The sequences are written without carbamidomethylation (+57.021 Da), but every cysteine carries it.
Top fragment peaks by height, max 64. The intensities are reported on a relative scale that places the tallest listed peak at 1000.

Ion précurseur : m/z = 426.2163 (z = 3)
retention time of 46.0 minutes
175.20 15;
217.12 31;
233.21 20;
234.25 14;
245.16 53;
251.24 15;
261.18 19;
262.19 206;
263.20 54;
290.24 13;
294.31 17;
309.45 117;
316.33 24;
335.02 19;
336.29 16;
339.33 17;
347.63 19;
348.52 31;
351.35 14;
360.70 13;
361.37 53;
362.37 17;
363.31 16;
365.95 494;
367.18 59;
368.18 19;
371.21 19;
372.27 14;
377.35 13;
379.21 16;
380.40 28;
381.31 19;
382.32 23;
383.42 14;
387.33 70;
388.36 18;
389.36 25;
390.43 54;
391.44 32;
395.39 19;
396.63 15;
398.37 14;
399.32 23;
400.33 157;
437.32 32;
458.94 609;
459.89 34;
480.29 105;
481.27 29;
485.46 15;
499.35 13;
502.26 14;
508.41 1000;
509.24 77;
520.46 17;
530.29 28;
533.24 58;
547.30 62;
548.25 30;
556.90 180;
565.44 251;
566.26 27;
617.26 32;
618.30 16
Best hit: FNVADIHGFTR
Estimated probability: 99%
Other contenders: nothing close
Modifications: none | Formula: C58H85N17O16 | Calculated mass: 1275.6360 Da | Precursor error: -7.0 ppm | Matched intensity: 67% | Bond coverage: 6 of 10 | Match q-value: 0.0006
Annotation:
175.20 15 "unknown";
217.12 31 "unknown";
233.21 20 "unknown";
234.25 14 "unknown";
245.16 53 "b2-17";
251.24 15 "unknown";
261.18 19 "unknown";
262.19 206 "b2";
263.20 54 "unknown";
290.24 13 "unknown";
294.31 17 "unknown";
309.45 117 "y5^2";
316.33 24 "unknown";
335.02 19 "unknown";
336.29 16 "unknown";
339.33 17 "unknown";
347.63 19 "unknown";
348.52 31 "unknown";
351.35 14 "unknown";
360.70 13 "unknown";
361.37 53 "b3";
362.37 17 "b3+i";
363.31 16 "unknown";
365.95 494 "y6^2";
367.18 59 "unknown";
368.18 19 "unknown";
371.21 19 "unknown";
372.27 14 "unknown";
377.35 13 "unknown";
379.21 16 "unknown";
380.40 28 "unknown";
381.31 19 "unknown";
382.32 23 "unknown";
383.42 14 "unknown";
387.33 70 "unknown";
388.36 18 "unknown";
389.36 25 "unknown";
390.43 54 "unknown";
391.44 32 "unknown";
395.39 19 "unknown";
396.63 15 "unknown";
398.37 14 "unknown";
399.32 23 "b7^2";
400.33 157 "unknown";
437.32 32 "unknown";
458.94 609 "y8^2";
459.89 34 "unknown";
480.29 105 "y4";
481.27 29 "y4+i";
485.46 15 "unknown";
499.35 13 "unknown";
502.26 14 "unknown";
508.41 1000 "y9^2";
509.24 77 "unknown";
520.46 17 "unknown";
530.29 28 "b5-17";
533.24 58 "unknown";
547.30 62 "b5";
548.25 30 "b5+i";
556.90 180 "unknown";
565.44 251 "y10^2";
566.26 27 "unknown";
617.26 32 "unknown";
618.30 16 "unknown"

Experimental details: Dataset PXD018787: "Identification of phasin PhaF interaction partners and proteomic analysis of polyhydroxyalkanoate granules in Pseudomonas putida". The analysed material came from Pseudomonas putida KT2440. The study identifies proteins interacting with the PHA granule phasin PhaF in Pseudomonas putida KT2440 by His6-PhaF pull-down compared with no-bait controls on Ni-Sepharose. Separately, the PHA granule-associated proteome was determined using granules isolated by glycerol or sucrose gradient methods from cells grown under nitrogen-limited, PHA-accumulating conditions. Recorded for this sample: strain: KT2440; material: PHA granules; medium: M63 nitrogen-limited minimal medium with 15 mM sodium octanoate; time: 24 hours; extract: sucrose gradient granule isolation. Enzymatic digestion was performed using trypsin. Which instrument and fragmentation? LTQ Orbitrap Velos and CID. Fragment masses are of low resolution, good to about 0.5 m/z.